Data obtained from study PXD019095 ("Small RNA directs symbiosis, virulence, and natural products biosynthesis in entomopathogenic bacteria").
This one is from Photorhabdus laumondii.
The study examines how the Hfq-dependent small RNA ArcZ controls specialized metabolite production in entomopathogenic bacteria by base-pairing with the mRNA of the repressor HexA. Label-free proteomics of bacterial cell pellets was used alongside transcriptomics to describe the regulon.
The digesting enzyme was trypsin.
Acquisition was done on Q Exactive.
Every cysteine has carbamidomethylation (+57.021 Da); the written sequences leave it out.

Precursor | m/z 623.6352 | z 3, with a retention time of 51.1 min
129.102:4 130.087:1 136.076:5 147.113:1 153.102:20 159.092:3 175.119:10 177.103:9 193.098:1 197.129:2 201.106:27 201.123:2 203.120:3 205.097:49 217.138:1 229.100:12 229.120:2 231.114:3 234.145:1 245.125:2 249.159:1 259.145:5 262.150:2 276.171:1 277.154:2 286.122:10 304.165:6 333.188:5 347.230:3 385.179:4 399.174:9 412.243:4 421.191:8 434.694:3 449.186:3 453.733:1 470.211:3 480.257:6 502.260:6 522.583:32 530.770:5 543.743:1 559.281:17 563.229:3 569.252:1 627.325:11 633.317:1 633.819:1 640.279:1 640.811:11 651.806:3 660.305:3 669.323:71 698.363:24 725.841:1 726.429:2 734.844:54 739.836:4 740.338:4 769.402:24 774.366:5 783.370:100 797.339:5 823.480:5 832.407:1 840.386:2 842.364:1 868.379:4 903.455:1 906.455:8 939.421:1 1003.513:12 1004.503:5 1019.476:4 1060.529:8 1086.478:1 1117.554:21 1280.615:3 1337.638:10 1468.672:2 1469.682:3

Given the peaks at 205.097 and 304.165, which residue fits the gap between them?
They sit 99.068 apart, and that matches valine (V) (residue mass 99.068).

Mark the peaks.
y1 +R at 175.119 | y2 +S at 262.150 | y3 +A at 333.188 | y4 +F at 480.257 | y5 +F at 627.325 | y6 +A at 698.363 | y7 +A at 769.402 | y8 +H at 906.455 | y8(2+) at 453.733 | y9 +P at 1003.513 | y9(2+) at 502.260 | y10 +G at 1060.529 | y10(2+) at 530.770 | y11 +G at 1117.554 | y11(2+) at 559.281 | y12 +Y at 1280.615 | y12(2+) at 640.811 | y13 +G at 1337.638 | y13(2+) at 669.323 | y14 +M at 1468.672 | y14(2+) at 734.844 | y15(2+) +P at 783.370 | y15(3+) at 522.583 | b2 +FG at 205.097 | b3 +V at 304.165 | y2-NH3 at 245.125 | y14-H2O(2+) at 725.841 | y15-H2O(2+) at 774.366 | a2 at 177.103 | a3 at 276.171 | internal VP at 197.129 | internal PM-CO at 201.106 | internal PM at 229.100 | internal PMG at 286.122 | internal PMGY at 449.186 | internal PMGYGG at 563.229 | Imm-Y at 136.076 | y9 isotope at 1004.503 | y14 isotope at 1469.682

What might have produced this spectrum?
FGVPMGYGGPHAAFFASR
Probability correct: 0.99
Could also be: nothing close